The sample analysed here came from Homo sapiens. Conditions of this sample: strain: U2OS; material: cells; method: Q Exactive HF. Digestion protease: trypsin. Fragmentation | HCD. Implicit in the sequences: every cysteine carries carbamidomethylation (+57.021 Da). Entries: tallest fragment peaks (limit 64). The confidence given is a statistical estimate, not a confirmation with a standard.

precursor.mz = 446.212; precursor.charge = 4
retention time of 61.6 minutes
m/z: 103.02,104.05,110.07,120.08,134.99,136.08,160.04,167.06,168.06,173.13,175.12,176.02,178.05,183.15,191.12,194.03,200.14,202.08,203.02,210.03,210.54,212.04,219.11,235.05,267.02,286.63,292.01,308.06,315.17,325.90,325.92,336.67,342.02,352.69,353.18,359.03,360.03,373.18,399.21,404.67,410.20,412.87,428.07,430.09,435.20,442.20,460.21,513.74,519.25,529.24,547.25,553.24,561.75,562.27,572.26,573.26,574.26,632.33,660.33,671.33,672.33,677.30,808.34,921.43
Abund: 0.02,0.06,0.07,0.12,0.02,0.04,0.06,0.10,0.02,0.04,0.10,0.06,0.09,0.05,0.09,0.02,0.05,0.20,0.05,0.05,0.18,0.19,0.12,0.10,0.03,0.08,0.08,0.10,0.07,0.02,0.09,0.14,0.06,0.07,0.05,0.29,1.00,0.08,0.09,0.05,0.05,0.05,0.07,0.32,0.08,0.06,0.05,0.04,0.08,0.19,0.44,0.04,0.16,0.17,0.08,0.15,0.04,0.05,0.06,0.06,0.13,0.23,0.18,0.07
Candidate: RTDSSISNLMDYSHR
Conf.: 99%
Elemental formula: C72H116N24O27S; Explained intensity: 33%; Backbone bonds with an ion: 10 of 14; Organism: Homo sapiens
Ion assignments:
m/z 104.05: immonium M
m/z 110.07: immonium H
m/z 136.08: immonium Y
m/z 175.12: y1
m/z 315.17: internal-ISN
m/z 373.18: b3
m/z 399.21: y3
m/z 404.67: y6^2+
m/z 442.20: b4-18
m/z 460.21: b4
m/z 519.25: a5
m/z 529.24: b5-18
m/z 547.25: b5
m/z 553.24: y9-17^2+
m/z 561.75: y9^2+
m/z 562.27: y4
m/z 632.33: a6
m/z 660.33: b6
m/z 677.30: y5
m/z 808.34: y6
m/z 921.43: y7